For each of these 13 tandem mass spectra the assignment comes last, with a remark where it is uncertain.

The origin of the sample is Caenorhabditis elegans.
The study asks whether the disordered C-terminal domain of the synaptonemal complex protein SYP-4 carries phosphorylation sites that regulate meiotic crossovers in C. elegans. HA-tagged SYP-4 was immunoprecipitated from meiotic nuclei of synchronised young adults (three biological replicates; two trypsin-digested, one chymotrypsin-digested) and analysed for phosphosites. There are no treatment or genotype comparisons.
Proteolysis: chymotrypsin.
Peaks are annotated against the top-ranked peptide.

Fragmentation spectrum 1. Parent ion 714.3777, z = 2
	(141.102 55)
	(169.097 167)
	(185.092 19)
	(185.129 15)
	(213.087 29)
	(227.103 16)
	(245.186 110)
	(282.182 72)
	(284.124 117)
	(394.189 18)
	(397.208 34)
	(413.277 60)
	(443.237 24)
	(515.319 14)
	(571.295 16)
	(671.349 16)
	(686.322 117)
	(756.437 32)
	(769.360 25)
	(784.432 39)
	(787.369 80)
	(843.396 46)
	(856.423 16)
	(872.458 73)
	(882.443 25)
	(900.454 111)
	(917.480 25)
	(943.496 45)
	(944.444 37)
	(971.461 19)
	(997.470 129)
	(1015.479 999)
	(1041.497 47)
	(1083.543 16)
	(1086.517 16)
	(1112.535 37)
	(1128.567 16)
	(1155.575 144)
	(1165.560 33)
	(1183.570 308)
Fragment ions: 245.186 y2 +LL, 413.277 y4 +PA, 443.237 b4, 571.295 b5 +Q, 686.322 b6 +D, 787.369 b7 +T, 394.189 b7++, 900.454 b8 +L, 1015.479 b9 +D, 1112.535 b10 +P, 1183.570 b11 +A, 769.360 b7-H2O, 882.443 b8-H2O, 997.470 b9-H2O, 1165.560 b11-H2O, 872.458 a8, 1155.575 a11, 141.102 int. PA-CO, 169.097 int. PA, 185.092 int. DP-CO, 185.129 int. AL, 213.087 int. DP, 282.182 int. PAL, 284.124 int. DPA, 397.208 int. LDPA
Top hit: ATNRQDTLDPALL (prob. 0.99)
Monoisotopic mass: 1426.7416 Da
Mass error: -0.5 ppm
Source protein: Probable 26S proteasome regulatory subunit 6B (rpt-3, P46502)
Termini: one end was not made by the enzyme

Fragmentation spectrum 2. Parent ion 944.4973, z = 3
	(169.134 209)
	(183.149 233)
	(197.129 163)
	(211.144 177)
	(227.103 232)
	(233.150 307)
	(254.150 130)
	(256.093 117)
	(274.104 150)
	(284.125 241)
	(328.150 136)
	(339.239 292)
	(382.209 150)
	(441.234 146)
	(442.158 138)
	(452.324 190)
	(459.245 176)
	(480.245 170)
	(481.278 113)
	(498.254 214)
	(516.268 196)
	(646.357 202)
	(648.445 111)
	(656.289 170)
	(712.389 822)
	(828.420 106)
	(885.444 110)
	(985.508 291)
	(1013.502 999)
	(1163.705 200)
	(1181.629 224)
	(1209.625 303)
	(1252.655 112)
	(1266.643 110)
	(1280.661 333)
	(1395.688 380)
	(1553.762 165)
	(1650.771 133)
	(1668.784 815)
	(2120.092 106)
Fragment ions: 233.150 y2 +TL, 459.245 y4 +PE, 516.268 y5 +G, 712.389 y7 +PV, 1163.705 y11, 274.104 b3 +DGT, 828.420 b8, 885.444 b9 +G, 1013.502 b10 +Q, 1209.625 b12 +PV, 1280.661 b13 +A, 1395.688 b14 +D, 1553.762 b16 +TG, 1668.784 b17 +D, 2120.092 b21, 441.234 y4-H2O, 498.254 y5-H2O, 256.093 b3-H2O, 442.158 b5-H2O, 1650.771 b17-H2O, 985.508 a10, 1181.629 a12, 169.134 int. PV-CO, 183.149 int. PI-CO, 197.129 int. PV, 211.144 int. PI, 227.103 int. PE, 254.150 int. PVG, 284.125 int. GPE, 328.150 int. PET, 339.239 int. PIK, 382.209 int. GQPV, 452.324 int. PIKI, 480.245 int. PVGPE, 648.445 int. PIKIPV
Top hit: DGTEGLVRGQPVADTGDPIKIPVGPETL (prob. 0.90)
Monoisotopic mass: 2830.4713 Da
Mass error: -0.4 ppm
Source protein: ATP synthase subunit beta, mitochondrial (atp-2, P46561)
Termini: one end was not made by the enzyme

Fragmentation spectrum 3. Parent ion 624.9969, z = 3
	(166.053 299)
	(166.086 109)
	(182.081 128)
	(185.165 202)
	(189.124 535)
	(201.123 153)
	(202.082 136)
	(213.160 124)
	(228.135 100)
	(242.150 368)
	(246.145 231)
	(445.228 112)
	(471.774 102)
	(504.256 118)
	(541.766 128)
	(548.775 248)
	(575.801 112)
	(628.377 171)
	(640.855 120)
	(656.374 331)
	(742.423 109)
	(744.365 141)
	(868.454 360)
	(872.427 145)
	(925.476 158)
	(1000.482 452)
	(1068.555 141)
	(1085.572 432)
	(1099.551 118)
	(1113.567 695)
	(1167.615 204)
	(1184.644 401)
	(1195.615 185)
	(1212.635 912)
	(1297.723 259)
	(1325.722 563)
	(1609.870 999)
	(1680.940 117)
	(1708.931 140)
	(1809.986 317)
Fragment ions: 189.124 y2 +GL, 246.145 y3 +G, 744.365 b7, 872.427 b8 +Q, 1000.482 b9 +Q, 1113.567 b10 +I, 1212.635 b11 +V, 1325.722 b12 +I, 228.135 y3-H2O, 548.775 b10-NH3++, 1195.615 b11-NH3, 1085.572 a10, 1184.644 a11, 1297.723 a12, 202.082 int. SGG
Top hit: DRGTGKEQQIVIQSSGGL (prob. 0.90)
Monoisotopic mass: 1871.9701 Da
Mass error: -0.7 ppm
Source protein: Heat shock protein hsp-6 (hsp-6, P11141)
Termini: one end was not made by the enzyme

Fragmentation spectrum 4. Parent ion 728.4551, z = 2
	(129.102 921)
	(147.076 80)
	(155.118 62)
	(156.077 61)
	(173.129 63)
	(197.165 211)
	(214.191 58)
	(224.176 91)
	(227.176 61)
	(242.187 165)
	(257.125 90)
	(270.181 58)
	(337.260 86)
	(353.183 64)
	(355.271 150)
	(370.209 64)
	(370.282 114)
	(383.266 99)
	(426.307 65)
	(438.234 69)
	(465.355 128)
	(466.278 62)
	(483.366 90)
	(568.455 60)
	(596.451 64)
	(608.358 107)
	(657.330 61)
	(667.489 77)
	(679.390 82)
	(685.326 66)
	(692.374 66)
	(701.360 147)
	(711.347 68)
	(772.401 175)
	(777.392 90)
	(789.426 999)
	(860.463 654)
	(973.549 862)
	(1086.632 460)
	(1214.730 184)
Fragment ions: 466.278 y3 +RKY, 692.374 y5 +PE, 789.426 y6 +P, 860.463 y7 +A, 973.549 y8 +I, 1086.632 y9 +I, 1214.730 y10 +K, 242.187 b2 +KI, 370.282 b3 +K, 483.366 b4 +I, 596.451 b5 +I, 667.489 b6 +A, 772.401 y6-NH3, 224.176 b2-H2O, 465.355 b4-H2O, 214.191 a2, 568.455 a5, 227.176 int. II, 355.271 int. IKI, 426.307 int. KIIA
Top hit: KIKIIAPPERKY (prob. 0.99)
Monoisotopic mass: 1454.8973 Da
Mass error: -1.1 ppm
Termini: one end was not made by the enzyme

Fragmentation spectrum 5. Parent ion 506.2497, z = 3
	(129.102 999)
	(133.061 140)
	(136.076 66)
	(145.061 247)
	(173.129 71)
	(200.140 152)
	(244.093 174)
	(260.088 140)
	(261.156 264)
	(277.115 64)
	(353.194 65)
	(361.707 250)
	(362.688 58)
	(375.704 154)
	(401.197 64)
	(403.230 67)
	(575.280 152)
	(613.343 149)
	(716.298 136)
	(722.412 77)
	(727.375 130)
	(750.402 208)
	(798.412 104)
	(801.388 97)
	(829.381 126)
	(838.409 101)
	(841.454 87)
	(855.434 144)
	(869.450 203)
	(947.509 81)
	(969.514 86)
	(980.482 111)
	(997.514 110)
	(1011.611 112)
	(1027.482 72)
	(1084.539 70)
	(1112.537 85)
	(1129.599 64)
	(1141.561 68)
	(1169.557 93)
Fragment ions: 133.061 y1 +N, 261.156 y2 +K, 403.230 y4 +AA, 575.280 y6 +GD, 1129.599 y11, 145.061 b2 +SG, 260.088 b3 +D, 716.298 b7, 829.381 b8 +L, 801.388 a8, 244.093 int. GDA
Top hit: SGDQGDRLIGDAAKN (prob. 0.99)
Monoisotopic mass: 1515.7277 Da
Mass error: -0.3 ppm
Source protein: Heat shock 70 kDa protein C (hsp-3, P27420)
Termini: one end was not made by the enzyme

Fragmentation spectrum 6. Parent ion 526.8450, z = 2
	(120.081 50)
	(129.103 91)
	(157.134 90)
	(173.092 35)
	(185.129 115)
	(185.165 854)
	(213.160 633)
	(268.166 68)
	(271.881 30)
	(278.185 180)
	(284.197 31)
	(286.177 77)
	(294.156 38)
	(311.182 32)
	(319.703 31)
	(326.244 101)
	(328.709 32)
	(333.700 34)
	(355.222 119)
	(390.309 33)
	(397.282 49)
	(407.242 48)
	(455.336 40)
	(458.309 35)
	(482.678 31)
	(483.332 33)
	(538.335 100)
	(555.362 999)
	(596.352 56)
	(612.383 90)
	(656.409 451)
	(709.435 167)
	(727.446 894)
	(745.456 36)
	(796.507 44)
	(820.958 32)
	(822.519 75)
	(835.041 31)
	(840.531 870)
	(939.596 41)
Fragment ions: 458.309 y4, 555.362 y5 +P, 278.185 y5++, 656.409 y6 +T, 328.709 y6++, 727.446 y7 +A, 840.531 y8 +I, 939.596 y9 +V, 213.160 b2 +LV, 326.244 b3 +I, 397.282 b4 +A, 538.335 y5-NH3, 319.703 y6-H2O++, 709.435 y7-H2O, 355.222 y7-H2O++, 822.519 y8-H2O, 185.165 a2, 157.134 int. IA-CO, 173.092 int. AT, 185.129 int. IA, 268.166 int. IAT-H2O, 284.197 int. VIA, 286.177 int. IAT, 311.182 int. PGR
Top hit: LVIATPGRIL (prob. 0.98)
Monoisotopic mass: 1051.6754 Da
Mass error: +0.1 ppm
Source protein: ATP-dependent RNA helicase cgh-1 (cgh-1, Q95YF3)
Termini: one end was not made by the enzyme

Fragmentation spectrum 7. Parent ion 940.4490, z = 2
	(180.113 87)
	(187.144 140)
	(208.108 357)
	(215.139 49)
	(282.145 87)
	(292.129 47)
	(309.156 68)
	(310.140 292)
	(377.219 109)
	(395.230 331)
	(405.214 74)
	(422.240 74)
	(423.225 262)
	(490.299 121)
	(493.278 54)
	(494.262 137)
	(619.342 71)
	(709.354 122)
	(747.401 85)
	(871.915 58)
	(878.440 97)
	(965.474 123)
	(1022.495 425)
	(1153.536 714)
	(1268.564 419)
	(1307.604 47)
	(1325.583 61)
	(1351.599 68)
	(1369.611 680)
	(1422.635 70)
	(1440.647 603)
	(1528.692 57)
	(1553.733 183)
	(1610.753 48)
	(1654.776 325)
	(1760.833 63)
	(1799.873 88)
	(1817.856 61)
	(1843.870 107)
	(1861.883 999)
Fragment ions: 490.299 y4, 619.342 y5 +E, 747.401 y6 +Q, 878.440 y7 +M, 965.474 y8 +S, 1022.495 y9 +G, 1153.536 y10 +M, 1268.564 y11 +D, 1369.611 y12 +T, 1440.647 y13 +A, 1553.733 y14 +L, 1654.776 y15 +T, 1760.833 b16, 1351.599 y12-H2O, 1422.635 y13-H2O, 208.108 b2-H2O, 309.156 b3-H2O, 310.140 b3-NH3, 422.240 b4-H2O, 423.225 b4-NH3, 493.278 b5-H2O, 494.262 b5-NH3, 709.354 b7-H2O, 1528.692 b14-H2O, 871.915 b16-H2O++, 187.144 int. TL-CO, 215.139 int. TL
Top hit: QPTLATDMGSMQERITT (prob. 0.99)
Monoisotopic mass: 1878.8815 Da
Mass error: +1.0 ppm
Source protein: ATP synthase subunit beta, mitochondrial (atp-2, P46561)
Termini: one end was not made by the enzyme

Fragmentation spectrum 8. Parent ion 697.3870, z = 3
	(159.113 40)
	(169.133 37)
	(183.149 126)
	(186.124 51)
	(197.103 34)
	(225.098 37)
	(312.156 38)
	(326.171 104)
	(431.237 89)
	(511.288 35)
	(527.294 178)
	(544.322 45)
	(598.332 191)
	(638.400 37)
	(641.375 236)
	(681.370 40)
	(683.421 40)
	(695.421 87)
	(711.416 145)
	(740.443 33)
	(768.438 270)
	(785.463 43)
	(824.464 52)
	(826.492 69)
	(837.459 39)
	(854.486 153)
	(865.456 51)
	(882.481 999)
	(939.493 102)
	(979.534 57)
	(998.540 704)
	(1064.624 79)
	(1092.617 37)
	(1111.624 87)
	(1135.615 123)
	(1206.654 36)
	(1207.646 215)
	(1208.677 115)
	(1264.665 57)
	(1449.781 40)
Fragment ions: 431.237 y4, 544.322 y5 +I, 641.375 y6 +P, 826.492 y8 +KG, 998.540 y10 +DG, 1111.624 y11 +I, 1208.677 y12 +P, 527.294 b5, 598.332 b6 +A, 711.416 b7 +L, 768.438 b8 +G, 882.481 b9 +N, 979.534 b10 +P, 1092.617 b11 +I, 1207.646 b12 +D, 1264.665 b13 +G, 1449.781 b15 +KG, 681.370 y7-NH3, 197.103 b2-NH3, 865.456 b9-NH3, 683.421 a7, 740.443 a8, 854.486 a9, 1064.624 a11, 186.124 int. GK, 326.171 int. PID, 511.288 int. PIDGK
Top hit: GRVVDALGNPIDGKGPIANAR (prob. 0.99)
Monoisotopic mass: 2089.1392 Da
Mass error: -0.0 ppm
Source protein: ATP synthase subunit alpha, mitochondrial (atp-1, Q9XXK1)
Termini: one end was not made by the enzyme

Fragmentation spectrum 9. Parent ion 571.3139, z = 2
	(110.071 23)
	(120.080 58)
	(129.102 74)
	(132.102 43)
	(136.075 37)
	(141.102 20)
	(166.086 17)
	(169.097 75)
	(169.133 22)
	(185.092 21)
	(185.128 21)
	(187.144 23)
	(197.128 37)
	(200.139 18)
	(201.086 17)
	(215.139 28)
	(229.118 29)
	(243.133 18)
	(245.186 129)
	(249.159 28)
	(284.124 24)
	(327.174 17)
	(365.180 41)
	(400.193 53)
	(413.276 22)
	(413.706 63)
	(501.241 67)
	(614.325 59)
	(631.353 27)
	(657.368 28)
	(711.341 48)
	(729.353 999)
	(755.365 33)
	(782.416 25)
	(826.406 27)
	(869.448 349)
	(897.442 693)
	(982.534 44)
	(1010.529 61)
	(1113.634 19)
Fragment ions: 132.102 y1 +L, 245.186 y2 +L, 413.276 y4 +PA, 400.193 b3 +RQD, 501.241 b4 +T, 614.325 b5 +L, 729.353 b6 +D, 365.180 b6++, 826.406 b7 +P, 413.706 b7++, 897.442 b8 +A, 1010.529 b9 +L, 711.341 b6-H2O, 869.448 a8, 982.534 a9, 141.102 int. PA-CO, 169.097 int. PA, 185.128 int. AL, 187.144 int. TL-CO, 197.128 int. TL-H2O, 215.139 int. TL, 229.118 int. LD, 284.124 int. DPA
Top hit: RQDTLDPALL (prob. 0.99)
Monoisotopic mass: 1140.6139 Da
Mass error: -0.6 ppm
Source protein: Probable 26S proteasome regulatory subunit 6B (rpt-3, P46502)
Termini: one end was not made by the enzyme

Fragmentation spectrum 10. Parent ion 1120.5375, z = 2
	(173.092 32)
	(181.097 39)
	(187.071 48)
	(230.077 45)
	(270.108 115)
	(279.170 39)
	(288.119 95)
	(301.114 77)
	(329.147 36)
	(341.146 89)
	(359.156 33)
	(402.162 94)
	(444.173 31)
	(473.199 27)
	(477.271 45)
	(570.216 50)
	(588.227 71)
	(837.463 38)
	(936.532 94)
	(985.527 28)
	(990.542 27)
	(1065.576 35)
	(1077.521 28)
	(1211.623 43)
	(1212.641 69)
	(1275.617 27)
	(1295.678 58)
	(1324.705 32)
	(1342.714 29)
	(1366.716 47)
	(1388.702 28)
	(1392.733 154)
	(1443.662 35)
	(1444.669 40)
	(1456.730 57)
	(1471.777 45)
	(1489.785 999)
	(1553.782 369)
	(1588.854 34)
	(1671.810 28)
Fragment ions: 279.170 y2 +LF, 477.271 y4 +PT, 837.463 y7 +RGF, 936.532 y8 +V, 1065.576 y9 +E, 1212.641 y10 +F, 1456.730 y12 +PM[Oxidation], 1553.782 y13 +P, 187.071 b2 +DA, 288.119 b3 +T, 359.156 b4 +A, 473.199 b5 +N, 588.227 b6 +D, 1295.678 y11-CH4SO, 1392.733 y12-CH4SO, 1489.785 y13-CH4SO, 1588.854 y14-CH4SO, 270.108 b3-H2O, 341.146 b4-H2O, 570.216 b6-H2O, 301.114 int. AND, 329.147 int. NDV, 402.162 int. TAND
Top hit: DATANDVPPM[Oxidation]FEVRGFPTLF (prob. 0.99)
Monoisotopic mass: 2239.0620 Da
Mass error: -0.7 ppm
Source protein: Protein disulfide-isomerase (pdi-3, G5ED07)
Termini: one end was not made by the enzyme

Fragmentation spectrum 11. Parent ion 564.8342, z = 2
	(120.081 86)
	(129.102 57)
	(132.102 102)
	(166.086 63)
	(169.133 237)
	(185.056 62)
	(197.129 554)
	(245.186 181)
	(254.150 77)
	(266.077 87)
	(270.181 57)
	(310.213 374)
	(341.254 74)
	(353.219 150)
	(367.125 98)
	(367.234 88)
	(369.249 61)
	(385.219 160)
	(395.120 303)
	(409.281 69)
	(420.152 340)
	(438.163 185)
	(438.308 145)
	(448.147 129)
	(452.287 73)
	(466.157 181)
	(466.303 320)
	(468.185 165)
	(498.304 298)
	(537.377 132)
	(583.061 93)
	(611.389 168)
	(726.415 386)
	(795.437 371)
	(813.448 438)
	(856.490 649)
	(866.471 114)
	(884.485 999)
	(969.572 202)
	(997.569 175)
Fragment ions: 132.102 y1 +L, 245.186 y2 +L, 385.219 b3 +RID, 498.304 b4 +I, 611.389 b5 +L, 726.415 b6 +D, 813.448 b7 +S, 884.485 b8 +A, 997.569 b9 +L, 795.437 b7-H2O, 866.471 b8-H2O, 856.490 a8, 969.572 a9
Top hit: RIDILDSALL (prob. 0.99)
Monoisotopic mass: 1127.6550 Da
Mass error: -1.0 ppm
Source protein: AAA+ ATPase domain-containing protein (CELE_F56F11.4, Q8MXF1)
Termini: one end was not made by the enzyme

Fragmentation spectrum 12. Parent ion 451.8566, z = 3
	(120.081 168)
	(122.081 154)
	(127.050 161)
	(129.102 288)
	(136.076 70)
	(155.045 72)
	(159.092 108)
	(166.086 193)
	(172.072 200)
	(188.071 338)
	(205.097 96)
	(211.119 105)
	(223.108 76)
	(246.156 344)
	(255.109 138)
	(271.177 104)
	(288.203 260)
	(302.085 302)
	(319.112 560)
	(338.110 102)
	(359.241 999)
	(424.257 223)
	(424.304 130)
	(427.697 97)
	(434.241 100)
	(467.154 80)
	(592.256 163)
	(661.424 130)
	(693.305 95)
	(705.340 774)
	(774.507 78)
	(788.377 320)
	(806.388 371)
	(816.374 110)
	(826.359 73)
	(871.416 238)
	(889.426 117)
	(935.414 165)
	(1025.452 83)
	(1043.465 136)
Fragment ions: 166.086 y1 +F, 223.108 y2 +G, 172.072 b2 +NG, 205.097 y2-H2O, 155.045 b2-NH3, 120.081 imm F
Top hit: NGGGGGGGGM[Oxidation]N[Deamidated]VGAAGF (prob. 0.35); N[Deamidated]GGGGGGGGM[Oxidation]NVGAAGF (prob. 0.15); NGGGGGGGGM[Oxidation]NVGAAGF at M+1 (prob. 0.10)

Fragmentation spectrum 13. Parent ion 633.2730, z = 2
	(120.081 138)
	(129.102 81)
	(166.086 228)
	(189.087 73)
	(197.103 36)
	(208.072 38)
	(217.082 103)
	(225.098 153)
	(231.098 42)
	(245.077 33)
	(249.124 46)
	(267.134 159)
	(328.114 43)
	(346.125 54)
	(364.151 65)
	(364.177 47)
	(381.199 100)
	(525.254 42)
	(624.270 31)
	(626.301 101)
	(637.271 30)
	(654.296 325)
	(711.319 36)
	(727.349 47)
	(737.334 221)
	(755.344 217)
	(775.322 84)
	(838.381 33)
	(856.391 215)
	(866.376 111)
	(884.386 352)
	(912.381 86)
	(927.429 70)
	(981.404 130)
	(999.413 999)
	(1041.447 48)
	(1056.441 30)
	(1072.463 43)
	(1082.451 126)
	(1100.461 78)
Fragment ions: 166.086 y1 +F, 267.134 y2 +T, 1041.447 y9, 225.098 b2 +SH, 381.199 b3 +R, 525.254 b5 +SG, 654.296 b6 +E, 755.344 b7 +T, 884.386 b8 +E, 999.413 b9 +D, 1100.461 b10 +T, 249.124 y2-H2O, 364.151 y3-H2O, 364.177 b3-NH3, 637.271 b6-NH3, 737.334 b7-H2O, 866.376 b8-H2O, 981.404 b9-H2O, 1082.451 b10-H2O, 197.103 a2, 626.301 a6, 727.349 a7, 856.391 a8, 1072.463 a10, 624.270 precursor-H2O++, 189.087 int. DT-CO, 217.082 int. DT, 231.098 int. ET, 245.077 int. ED, 328.114 int. TED-H2O, 346.125 int. TED, 120.081 imm F
Top hit: SHRSGETEDTF (prob. 0.99)
Monoisotopic mass: 1264.5320 Da
Mass error: -0.4 ppm
Termini: one end was not made by the enzyme